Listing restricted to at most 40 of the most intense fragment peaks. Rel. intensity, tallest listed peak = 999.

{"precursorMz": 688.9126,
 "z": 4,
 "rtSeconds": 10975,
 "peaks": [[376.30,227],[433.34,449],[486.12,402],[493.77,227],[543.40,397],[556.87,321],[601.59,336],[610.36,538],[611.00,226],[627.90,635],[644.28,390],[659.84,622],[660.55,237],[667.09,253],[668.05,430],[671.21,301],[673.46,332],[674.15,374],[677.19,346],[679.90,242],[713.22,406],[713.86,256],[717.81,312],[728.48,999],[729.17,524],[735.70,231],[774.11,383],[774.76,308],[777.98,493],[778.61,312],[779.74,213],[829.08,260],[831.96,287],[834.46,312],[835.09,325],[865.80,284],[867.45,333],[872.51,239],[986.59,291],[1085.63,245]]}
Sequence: (tmt)-SIITLDGGVLVHVQK(tmt)WDGK(tmt) - 99%
Monoisotopic mass: 2751.6256 Da; Precursor error: -1.6 ppm; Backbone bonds with an ion: 9 of 18; Stretches of unproven order: S1-T4, L5-D6, V11-H12, V13-Q14, K15-D17
Fragment assignments: {"376.30": "y1", "433.34": "y2", "777.98": "y9^2", "834.46": "y10^2", "556.87": "y10^3", "627.90": "y13^3", "644.28": "b4", "872.51": "b6", "986.59": "b8", "493.77": "b8^2", "1085.63": "b9", "717.81": "b12^2", "831.96": "b14^2", "543.40": "b3 or b9^2"}

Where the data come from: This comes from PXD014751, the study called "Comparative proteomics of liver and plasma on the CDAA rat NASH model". The sample originates from Rattus norvegicus. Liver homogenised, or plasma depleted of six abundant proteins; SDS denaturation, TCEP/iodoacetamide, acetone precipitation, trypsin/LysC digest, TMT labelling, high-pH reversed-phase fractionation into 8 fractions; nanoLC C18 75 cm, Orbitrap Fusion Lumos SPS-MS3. The sample: strain: Han Wistar (RjHan:WI); time: 12 weeks on diet; diet: CDAA and CSAA animals mixed in one TMT plex. Proteins were proteolysed with trypsin. Fragmentation was carried out by CID, with Orbitrap Fusion Lumos as the instrument. MS2 resolution: low (0.5 m/z tolerance).